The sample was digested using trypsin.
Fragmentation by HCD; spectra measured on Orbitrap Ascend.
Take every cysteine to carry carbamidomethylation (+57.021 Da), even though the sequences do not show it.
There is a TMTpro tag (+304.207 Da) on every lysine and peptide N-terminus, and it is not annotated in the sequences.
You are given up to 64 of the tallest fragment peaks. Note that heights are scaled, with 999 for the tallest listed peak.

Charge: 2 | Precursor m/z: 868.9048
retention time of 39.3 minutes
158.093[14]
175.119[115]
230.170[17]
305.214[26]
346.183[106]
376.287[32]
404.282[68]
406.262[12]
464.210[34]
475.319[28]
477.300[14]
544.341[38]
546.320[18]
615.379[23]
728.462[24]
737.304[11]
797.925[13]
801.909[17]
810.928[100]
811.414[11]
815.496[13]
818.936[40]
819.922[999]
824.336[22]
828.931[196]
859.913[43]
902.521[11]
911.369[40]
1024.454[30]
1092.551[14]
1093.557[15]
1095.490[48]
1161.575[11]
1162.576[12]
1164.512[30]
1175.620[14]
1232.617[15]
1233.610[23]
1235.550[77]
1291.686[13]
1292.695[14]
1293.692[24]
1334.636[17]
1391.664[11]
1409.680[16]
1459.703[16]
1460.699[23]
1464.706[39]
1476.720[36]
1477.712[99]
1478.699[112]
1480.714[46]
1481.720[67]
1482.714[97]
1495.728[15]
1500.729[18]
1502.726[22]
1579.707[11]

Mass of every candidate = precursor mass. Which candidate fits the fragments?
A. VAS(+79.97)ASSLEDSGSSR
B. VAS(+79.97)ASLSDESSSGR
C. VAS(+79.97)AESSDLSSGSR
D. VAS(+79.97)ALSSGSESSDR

Choice D (VAS(+79.97)ALSSGSESSDR).

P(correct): 0.99
Ions assigned: p-98^2+ = 819.922, y1 = 175.119, y13-98 = 1235.550, b1 = 404.282, y11 = 1095.490, y9 = 911.369, b13-98 = 1464.706, b3-98 = 544.341, y4 = 464.210, a1 = 376.287, y10 = 1024.454, y12-98 = 1164.512, b2 = 475.319, cleaved tag = 305.214, b5-98 = 728.462, b4-98 = 615.379, y8 = 824.336, b10-98 = 1175.620, y1-17 = 158.093, b6-98 = 815.496, b7-98 = 902.521, y7 = 737.304